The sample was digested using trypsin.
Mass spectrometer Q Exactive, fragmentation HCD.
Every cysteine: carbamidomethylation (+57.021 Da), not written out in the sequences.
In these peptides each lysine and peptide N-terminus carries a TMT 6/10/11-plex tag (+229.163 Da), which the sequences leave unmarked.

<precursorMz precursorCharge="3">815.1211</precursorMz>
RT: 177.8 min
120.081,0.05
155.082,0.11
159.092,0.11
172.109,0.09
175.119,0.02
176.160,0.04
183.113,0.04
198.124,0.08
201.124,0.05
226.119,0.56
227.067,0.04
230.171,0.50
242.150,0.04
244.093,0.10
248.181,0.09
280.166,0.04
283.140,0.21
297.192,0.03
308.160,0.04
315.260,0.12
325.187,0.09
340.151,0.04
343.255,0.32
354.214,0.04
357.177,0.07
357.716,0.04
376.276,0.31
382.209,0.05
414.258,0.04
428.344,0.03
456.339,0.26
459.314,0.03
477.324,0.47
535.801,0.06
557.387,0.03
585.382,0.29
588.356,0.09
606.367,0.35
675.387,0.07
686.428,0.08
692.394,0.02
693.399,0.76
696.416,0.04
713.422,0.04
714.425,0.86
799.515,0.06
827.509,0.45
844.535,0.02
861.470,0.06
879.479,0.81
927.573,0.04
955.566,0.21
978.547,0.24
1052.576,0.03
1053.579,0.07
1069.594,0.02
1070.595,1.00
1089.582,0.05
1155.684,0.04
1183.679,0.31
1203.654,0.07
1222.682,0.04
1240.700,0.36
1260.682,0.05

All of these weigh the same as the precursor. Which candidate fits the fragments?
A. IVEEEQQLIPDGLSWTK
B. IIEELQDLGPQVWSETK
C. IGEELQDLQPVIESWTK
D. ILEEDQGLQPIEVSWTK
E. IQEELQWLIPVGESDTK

Chosen: B (IIEELQDLGPQVWSETK). b and y ion matches: 3 for A, 17 for B, 4 for C, 7 for D and 3 for E.

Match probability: 0.99
Fragment assignments: 376.276 -> y(1) | 477.324 -> y(2) | 606.367 -> y(3) | 693.399 -> y(4) | 879.479 -> y(5) | 978.547 -> y(6) | 1203.654 -> y(8) | 1260.682 -> y(9) | 343.255 -> b(1) | 456.339 -> b(2) | 585.382 -> b(3) | 714.425 -> b(4) | 827.509 -> b(5) | 955.566 -> b(6) | 1070.595 -> b(7) | 1183.679 -> b(8) | 1240.700 -> b(9) | 459.314 -> y(2)-18 | 588.356 -> y(3)-18 | 675.387 -> y(4)-18 | 861.470 -> y(5)-18 | 1089.582 -> y(7)-17 | 696.416 -> b(4)-18 | 1052.576 -> b(7)-18 | 1222.682 -> b(9)-18 | 315.260 -> a(1) | 428.344 -> a(2) | 557.387 -> a(3) | 686.428 -> a(4) | 799.515 -> a(5) | 927.573 -> a(6) | 1155.684 -> a(8) | 155.082 -> int. GP | 198.124 -> int. PQ-28 | 226.119 -> int. PQ | 242.150 -> int. LQ | 244.093 -> int. QD | 283.140 -> int. GPQ | 325.187 -> int. PQV | 357.177 -> int. LQD | 382.209 -> int. GPQV | 159.092 -> immonium W | 230.171 -> tag ion